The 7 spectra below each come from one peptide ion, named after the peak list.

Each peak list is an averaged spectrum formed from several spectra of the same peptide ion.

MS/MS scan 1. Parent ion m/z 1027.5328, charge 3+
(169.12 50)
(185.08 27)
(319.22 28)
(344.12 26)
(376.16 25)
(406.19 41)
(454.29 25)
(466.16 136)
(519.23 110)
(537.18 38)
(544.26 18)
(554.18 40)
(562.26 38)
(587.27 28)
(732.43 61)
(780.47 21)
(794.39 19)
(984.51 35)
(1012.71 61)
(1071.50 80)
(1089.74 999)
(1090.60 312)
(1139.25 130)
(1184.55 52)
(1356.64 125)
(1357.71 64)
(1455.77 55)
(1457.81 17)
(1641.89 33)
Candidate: WGGAFALTVPGPVDAWVTALSDHGGVLSATK - probable
PTMs: none
Matched intensity: 72%
Identified fragments: 319.22 (y3) | 344.12 (a4) | 406.19 (y4) | 519.23 (b5 or y5) | 562.26 (a6) | 732.43 (y8) | 984.51 (y10) | 1012.71 (y20^2) | 1071.50 (y11) | 1089.74 (y22^2) | 1139.25 (y23^2) | 1184.55 (y12) | 1356.64 (y14) | 1357.71 (y14 iso1) | 1455.77 (y15) | 1641.89 (y16)

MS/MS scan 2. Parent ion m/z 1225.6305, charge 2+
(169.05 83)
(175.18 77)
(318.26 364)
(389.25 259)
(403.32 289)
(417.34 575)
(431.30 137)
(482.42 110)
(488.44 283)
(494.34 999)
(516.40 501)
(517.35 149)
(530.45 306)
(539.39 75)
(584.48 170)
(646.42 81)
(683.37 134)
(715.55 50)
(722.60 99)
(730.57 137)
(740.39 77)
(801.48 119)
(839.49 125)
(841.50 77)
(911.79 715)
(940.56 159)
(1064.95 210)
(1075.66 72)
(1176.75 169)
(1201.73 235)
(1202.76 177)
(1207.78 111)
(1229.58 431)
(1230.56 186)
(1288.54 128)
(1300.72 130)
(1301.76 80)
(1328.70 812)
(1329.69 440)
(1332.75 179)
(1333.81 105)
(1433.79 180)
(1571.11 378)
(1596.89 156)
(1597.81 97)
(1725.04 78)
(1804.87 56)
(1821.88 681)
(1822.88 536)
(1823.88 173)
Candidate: VVIFGLPGAYTGVC(cam)SQAHVPSYK - probable
PTMs: carbamidomethylation on C14
Matched intensity: 44%
Identified fragments: 431.30 (a4) | 488.44 (a5) | 494.34 (y4) | 516.40 (b5) | 517.35 (b5 iso1) | 730.57 (y6) | 801.48 (y7) | 911.79 (y17^2) | 1176.75 (y10) | 1332.75 (y12) | 1333.81 (y12 iso1) | 1433.79 (y13) | 1596.89 (y14) | 1597.81 (y14 iso1) | 1725.04 (y16) | 1804.87 (y17-NH3) | 1821.88 (y17) | 1822.88 (y17 iso1)

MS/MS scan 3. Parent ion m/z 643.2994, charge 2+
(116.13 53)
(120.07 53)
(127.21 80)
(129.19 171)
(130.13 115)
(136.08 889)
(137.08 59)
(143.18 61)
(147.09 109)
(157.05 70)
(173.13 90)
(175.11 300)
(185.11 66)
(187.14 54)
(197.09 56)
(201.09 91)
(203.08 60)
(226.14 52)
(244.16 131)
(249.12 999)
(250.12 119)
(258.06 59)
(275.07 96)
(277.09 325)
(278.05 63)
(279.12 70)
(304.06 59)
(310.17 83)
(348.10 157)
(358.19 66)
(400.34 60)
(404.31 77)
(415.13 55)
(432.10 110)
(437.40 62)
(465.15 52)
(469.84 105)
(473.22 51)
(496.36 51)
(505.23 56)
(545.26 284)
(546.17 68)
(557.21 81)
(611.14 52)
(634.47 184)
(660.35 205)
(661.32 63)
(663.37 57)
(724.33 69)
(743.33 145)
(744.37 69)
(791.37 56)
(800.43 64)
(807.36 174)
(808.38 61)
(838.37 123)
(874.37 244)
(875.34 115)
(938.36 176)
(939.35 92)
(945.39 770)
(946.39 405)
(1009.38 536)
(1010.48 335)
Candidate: YIAMM(ox)DLQER - probable; alternatively YIAM(ox)MDLQER - unlikely
PTMs: oxidation on M5
Matched intensity: 46%
Identified fragments under the best match: 157.05 (y1-H2O) | 175.11 (y1) | 249.12 (a2) | 277.09 (b2) | 304.06 (y2) | 348.10 (b3) | 404.31 (y6^2) | 415.13 (y3-NH3) | 432.10 (y3) | 469.84 (y7^2) | 505.23 (y8^2) | 545.26 (y4) | 546.17 (y4 iso1) | 634.47 (prec-H2O^2) | 660.35 (y5) | 661.32 (y5 iso1) | 807.36 (y6) | 808.38 (y6 iso1) | 938.36 (y7) | 939.35 (y7 iso1) | 1009.38 (y8) | 1010.48 (y8 iso1)

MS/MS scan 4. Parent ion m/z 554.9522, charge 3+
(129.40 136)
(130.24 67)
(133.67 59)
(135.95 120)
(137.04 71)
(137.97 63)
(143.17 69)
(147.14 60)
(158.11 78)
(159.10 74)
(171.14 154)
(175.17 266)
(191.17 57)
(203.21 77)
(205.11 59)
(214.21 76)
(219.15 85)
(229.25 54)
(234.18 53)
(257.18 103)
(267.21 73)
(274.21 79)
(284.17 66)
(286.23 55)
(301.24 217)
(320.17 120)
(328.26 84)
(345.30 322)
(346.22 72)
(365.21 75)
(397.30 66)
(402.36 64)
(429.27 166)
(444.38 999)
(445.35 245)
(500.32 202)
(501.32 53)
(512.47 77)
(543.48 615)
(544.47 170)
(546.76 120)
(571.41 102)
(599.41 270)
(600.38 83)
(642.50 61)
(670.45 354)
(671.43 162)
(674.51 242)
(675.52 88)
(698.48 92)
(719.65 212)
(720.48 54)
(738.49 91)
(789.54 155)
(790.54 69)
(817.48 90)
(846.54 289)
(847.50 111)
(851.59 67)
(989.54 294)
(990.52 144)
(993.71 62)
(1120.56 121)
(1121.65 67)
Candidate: YHQAVAFGDMVVAVR - confident
PTMs: none
Matched intensity: 70%
Identified fragments: 158.11 (y1-NH3) | 175.17 (y1) | 257.18 (y2-NH3) | 274.21 (y2) | 301.24 (b2) | 328.26 (y3-NH3) | 345.30 (y3) | 429.27 (b3) | 444.38 (y4) | 445.35 (y4 iso1) | 500.32 (b4) | 501.32 (b4 iso1) | 543.48 (y5) | 544.47 (y5 iso1) | 571.41 (a5) | 599.41 (b5) | 600.38 (b5 iso1) | 670.45 (b6) | 671.43 (b6 iso1) | 674.51 (y6) | 675.52 (y6 iso1) | 789.54 (y7) | 790.54 (y7 iso1) | 817.48 (b7) | 846.54 (y8) | 847.50 (y8 iso1) | 989.54 (b9) | 990.52 (b9 iso1) | 993.71 (y9) | 1120.56 (b10) | 1121.65 (b10 iso1)

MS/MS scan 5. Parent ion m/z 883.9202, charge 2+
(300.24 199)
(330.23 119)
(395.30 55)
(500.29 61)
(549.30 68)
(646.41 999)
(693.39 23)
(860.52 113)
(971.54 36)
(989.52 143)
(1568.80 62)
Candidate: VVTIDSYEDVPAN(deam)SEK - probable
PTMs: deamidation on N13
Matched intensity: 92%
Identified fragments: 300.24 (b3) | 395.30 (b4-H2O) | 500.29 (a5) | 549.30 (y5) | 646.41 (y6) | 860.52 (y8) | 971.54 (y9-H2O) | 989.52 (y9) | 1568.80 (y14)

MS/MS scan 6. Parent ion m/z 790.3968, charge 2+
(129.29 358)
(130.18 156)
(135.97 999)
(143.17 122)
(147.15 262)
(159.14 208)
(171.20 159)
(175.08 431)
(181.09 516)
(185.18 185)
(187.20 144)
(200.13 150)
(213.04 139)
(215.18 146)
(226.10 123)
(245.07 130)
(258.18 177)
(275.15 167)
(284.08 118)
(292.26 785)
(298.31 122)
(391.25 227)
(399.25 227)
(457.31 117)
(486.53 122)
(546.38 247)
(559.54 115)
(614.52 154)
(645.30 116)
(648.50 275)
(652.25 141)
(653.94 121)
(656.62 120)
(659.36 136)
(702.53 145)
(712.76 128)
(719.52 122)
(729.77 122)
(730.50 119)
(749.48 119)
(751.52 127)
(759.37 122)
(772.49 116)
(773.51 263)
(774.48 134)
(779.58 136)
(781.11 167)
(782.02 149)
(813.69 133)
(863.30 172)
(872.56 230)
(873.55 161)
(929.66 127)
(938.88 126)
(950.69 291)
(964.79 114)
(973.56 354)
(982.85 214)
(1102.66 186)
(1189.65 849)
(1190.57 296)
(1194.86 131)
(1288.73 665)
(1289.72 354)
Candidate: YQVSETVNIFSHR - confident
PTMs: none
Matched intensity: 41%
Identified fragments: 175.08 (y1) | 275.15 (b2-NH3) | 292.26 (b2) | 391.25 (b3) | 399.25 (y3) | 546.38 (y4) | 659.36 (y5) | 773.51 (y6) | 774.48 (y6 iso1) | 872.56 (y7) | 873.55 (y7 iso1) | 973.56 (y8) | 1102.66 (y9) | 1189.65 (y10) | 1190.57 (y10 iso1) | 1288.73 (y11) | 1289.72 (y11 iso1)

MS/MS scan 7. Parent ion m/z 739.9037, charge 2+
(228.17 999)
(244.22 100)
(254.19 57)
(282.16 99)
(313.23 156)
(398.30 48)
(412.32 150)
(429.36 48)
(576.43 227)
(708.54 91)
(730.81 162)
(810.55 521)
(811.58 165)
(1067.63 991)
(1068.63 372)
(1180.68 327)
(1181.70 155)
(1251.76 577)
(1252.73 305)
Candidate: VQALWASFSTQLK - probable
PTMs: none
Matched intensity: 91%
Identified fragments: 228.17 (b2) | 282.16 (b3-NH3) | 412.32 (b4) | 576.43 (y5) | 730.81 (prec-H2O^2) | 810.55 (y7) | 811.58 (y7 iso1) | 1067.63 (y9) | 1068.63 (y9 iso1) | 1180.68 (y10) | 1181.70 (y10 iso1) | 1251.76 (y11) | 1252.73 (y11 iso1)

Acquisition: Derived from Zea mays. These are HCD spectra. Fragment masses are of low resolution, good to about 0.5 m/z.